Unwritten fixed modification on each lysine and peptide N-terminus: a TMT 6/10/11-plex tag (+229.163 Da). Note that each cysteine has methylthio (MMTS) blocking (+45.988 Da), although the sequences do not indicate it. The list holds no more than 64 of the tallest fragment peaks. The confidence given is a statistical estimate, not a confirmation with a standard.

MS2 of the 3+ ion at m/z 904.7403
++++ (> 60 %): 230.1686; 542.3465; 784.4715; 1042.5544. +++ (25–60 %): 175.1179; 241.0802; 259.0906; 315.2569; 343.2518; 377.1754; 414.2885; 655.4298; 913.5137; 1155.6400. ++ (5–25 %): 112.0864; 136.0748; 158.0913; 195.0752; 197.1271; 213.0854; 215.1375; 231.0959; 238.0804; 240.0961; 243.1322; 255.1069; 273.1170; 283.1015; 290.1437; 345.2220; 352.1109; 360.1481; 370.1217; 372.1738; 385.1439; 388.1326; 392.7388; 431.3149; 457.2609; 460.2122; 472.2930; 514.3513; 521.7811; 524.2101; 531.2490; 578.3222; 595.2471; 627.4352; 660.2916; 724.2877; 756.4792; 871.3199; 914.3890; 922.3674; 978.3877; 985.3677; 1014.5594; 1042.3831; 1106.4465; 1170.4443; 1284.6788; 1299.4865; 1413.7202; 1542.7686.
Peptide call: IAQLEEELEEEQGNM[Oxidation]EAM[Oxidation]SDR
Confidence: 99%
Close rivals: none
Modified residues: oxidation on M15 and oxidation on M18 | Elemental formula: C106[13C]4H179N28[15N]O46S2 | Error: -4.2 ppm | Share of listed intensity explained: 87% | Bonds covered: 20 of 20 | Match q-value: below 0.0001
Labelled peaks: b3 542.3465 | b7 1042.5544 | cleaved tag 230.1686 | b5 784.4715 | b4 655.4298 | b2 414.2885 | b1 343.2518 | y1 175.1179 | internal EE-H2O 241.0802 | b6 913.5137 | internal EE 259.0906 | a1 315.2569 | y3 377.1754 | b8 1155.6400 | y9-CH4SO 978.3877 | y9 1042.3831 | internal LE 243.1322 | b9 1284.6788 | a3 514.3513 | y5 595.2471 | y4 524.2101 | y5-CH4SO 531.2490 | y6 724.2877 | y2 290.1437 | a4 627.4352 | y1-NH3 158.0913 | internal LE-CO 215.1375 | y4-CH4SO 460.2122 | internal EE-CO 231.0959 | b10 1413.7202 | y6-CH4SO 660.2916 | internal LEE 372.1738 | y10-CH4SO 1106.4465 | y10 1170.4443 | y2-NH3 273.1170 | b11 1542.7686 | internal EEE-H2O 370.1217 | a5 756.4792 | a7 1014.5594 | y3-NH3 360.1481 | y8 985.3677 | internal EEE 388.1326 | imm R-NH3 112.0864 | y11 1299.4865 | y7 871.3199

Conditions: Organisms in this study: Mus musculus and Rattus norvegicus. Proteins were cut into peptides with trypsin. The peptides were measured on Q Exactive HF.